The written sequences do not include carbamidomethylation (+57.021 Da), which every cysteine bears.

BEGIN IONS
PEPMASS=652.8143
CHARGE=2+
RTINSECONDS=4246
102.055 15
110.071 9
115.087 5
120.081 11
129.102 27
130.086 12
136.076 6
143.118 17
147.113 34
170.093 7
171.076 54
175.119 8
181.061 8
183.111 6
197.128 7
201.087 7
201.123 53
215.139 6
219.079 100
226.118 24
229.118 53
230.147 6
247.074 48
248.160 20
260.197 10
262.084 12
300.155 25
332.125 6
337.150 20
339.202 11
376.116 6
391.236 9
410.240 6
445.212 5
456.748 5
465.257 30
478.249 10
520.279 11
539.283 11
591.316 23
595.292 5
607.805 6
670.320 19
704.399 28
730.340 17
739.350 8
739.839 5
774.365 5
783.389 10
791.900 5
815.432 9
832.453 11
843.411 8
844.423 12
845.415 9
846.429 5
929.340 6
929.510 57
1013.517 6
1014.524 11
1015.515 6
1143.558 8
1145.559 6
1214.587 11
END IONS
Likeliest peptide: DMEPQLAEMIK
Posterior probability: 99%
Could also be: -
Chemical formula: C55H93N13O19S2
Precursor mass error: -0.9 ppm
Intensity explained: 49%
Bonds covered: 9 of 10
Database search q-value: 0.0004
Protein match: Nesprin-2 (SYNE2, Q8WXH0)
Location: 5793-5803
Protein's organism: Homo sapiens
Order not fixed by the main ion series: D1-M2
Interpreted peaks: E immonium at 102.055, y1-H2O at 129.102, y1-NH3 at 130.086, y1 at 147.113, a2 at 219.079, b2 at 247.074, y2 at 260.197, int(AEM) at 332.125, int(PQL) at 339.202, b3 at 376.116, y3 at 391.236, int(PQLA) at 410.240, int(LAEM) at 445.212, y8-NH3^2 at 456.748, y8^2 at 465.257, y4 at 520.279, int(PQLAE) at 539.283, y5 at 591.316, int(PQLAEM) at 670.320, y6 at 704.399, y7-NH3 at 815.432, y7 at 832.453, y8 at 929.510

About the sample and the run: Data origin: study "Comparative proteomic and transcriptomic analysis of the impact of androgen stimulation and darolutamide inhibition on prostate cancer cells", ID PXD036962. The analysed material came from Homo sapiens. Recorded for this sample: strain: VCaP; material: prostate cancer cell line. The peptides come from proteins digested with trypsin. Recorded with HCD fragmentation (instrument: Q Exactive Plus).